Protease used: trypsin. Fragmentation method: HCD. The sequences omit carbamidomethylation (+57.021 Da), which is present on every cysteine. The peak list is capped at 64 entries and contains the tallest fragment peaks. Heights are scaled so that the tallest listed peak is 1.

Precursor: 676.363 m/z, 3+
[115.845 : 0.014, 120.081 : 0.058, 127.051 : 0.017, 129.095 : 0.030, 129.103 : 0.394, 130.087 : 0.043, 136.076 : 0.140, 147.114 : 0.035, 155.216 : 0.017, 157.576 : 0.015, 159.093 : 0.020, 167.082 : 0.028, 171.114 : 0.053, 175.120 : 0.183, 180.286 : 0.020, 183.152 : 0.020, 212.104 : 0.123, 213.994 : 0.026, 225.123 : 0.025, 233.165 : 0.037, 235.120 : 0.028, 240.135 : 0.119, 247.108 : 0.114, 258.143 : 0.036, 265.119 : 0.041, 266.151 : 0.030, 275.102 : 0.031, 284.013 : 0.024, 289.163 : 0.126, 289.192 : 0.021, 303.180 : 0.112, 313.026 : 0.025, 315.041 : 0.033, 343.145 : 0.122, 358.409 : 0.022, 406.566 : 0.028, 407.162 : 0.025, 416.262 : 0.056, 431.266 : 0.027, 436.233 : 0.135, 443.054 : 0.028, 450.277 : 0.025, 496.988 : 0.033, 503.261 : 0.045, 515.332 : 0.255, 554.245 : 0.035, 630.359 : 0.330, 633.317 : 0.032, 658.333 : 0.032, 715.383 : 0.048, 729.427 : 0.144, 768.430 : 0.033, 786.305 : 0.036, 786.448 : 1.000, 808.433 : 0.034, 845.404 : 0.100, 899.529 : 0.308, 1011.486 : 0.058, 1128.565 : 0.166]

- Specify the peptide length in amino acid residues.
  It has 18 residues.

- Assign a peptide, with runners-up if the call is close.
  KYPNPMNPSVLGVDVLQR - almost certain

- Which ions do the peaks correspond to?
  175.120 [y1], 303.180 [y2], 416.262 [y3], 515.332 [y4], 630.359 [y5], 729.427 [y6], 786.448 [y7], 899.529 [y8], 450.277 [y8++], 503.261 [b4], 845.404 [b7], 1128.565 [b10], 768.430 [y7-H2O], 1011.486 [b9-H2O], 171.114 [internal LG], 212.104 [internal PN], 343.145 [internal NPM], 554.245 [internal PNPMN], 136.076 [imm(Y)]

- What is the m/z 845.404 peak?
  The peak at m/z 845.404 is assigned to b7, which represents the first 7 residues (KYPNPMN), charge 1+.